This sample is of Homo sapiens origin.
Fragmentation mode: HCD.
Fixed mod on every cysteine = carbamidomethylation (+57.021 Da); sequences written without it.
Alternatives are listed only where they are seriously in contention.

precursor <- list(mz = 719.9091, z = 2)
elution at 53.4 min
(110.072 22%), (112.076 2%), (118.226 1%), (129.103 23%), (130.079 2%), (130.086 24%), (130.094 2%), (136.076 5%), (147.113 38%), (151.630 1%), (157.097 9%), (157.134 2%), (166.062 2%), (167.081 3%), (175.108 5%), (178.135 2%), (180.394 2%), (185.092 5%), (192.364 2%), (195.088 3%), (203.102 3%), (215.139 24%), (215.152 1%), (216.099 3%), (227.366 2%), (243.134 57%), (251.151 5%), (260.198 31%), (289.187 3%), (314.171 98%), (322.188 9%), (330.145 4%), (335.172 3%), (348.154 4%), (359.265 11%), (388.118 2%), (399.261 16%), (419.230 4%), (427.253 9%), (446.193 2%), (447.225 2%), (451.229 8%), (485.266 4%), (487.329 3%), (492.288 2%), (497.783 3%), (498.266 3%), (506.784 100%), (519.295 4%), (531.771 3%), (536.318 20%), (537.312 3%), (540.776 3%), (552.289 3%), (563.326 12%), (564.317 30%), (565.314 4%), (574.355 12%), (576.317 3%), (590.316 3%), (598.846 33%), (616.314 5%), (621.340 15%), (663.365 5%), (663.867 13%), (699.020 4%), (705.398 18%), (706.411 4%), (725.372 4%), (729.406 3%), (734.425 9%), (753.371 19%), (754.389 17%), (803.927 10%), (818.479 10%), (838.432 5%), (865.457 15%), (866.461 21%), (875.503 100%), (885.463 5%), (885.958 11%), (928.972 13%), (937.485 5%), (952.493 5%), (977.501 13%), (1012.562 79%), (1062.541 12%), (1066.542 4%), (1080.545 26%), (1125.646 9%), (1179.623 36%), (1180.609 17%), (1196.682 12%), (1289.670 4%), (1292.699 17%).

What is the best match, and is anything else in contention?
IEAIHGLMSQVIK
Assignment confidence: near certain

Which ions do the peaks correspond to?
110.072 (H immonium) | 129.103 (y1-H2O) | 130.086 (y1-NH3) | 147.113 (y1) | 195.088 (internal HG) | 215.139 (a2) | 216.099 (internal SQ) | 243.134 (b2) | 251.151 (internal IH) | 260.198 (y2) | 314.171 (b3) | 322.188 (internal AIH) | 359.265 (y3) | 399.261 (a4) | 427.253 (b4) | 451.229 (internal EAIH) | 487.329 (y4) | 497.783 (y9-H2O^2+) | 498.266 (y9-NH3^2+) | 506.784 (y9^2+) | 531.771 (b10-H2O^2+) | 536.318 (a5) | 540.776 (b10^2+) | 563.326 (y10^2+) | 564.317 (b5) | 574.355 (y5) | 590.316 (b11^2+) | 598.846 (y11^2+) | 621.340 (b6) | 663.365 (y12^2+) | 705.398 (y6) | 734.425 (b7) | 818.479 (y7) | 865.457 (b8) | 875.503 (y8) | 952.493 (b9) | 1012.562 (y9) | 1062.541 (b10-H2O) | 1080.545 (b10) | 1125.646 (y10) | 1179.623 (b11) | 1196.682 (y11) | 1292.699 (b12)

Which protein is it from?
COP9 signalosome complex subunit 5 (COPS5, Q92905), residues 312 to 324.

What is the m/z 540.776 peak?
mz=540.776; ion=b10^2+; description=the first 10 residues (IEAIHGLMSQ), charge 2+

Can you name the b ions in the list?
b2, b3, b4, b5, b6, b7, b8, b9, b10, b11 and b12.

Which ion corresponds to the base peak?
m/z 506.784 is labelled y9^2+, which refers to the last 9 residues (HGLMSQVIK), charge 2+.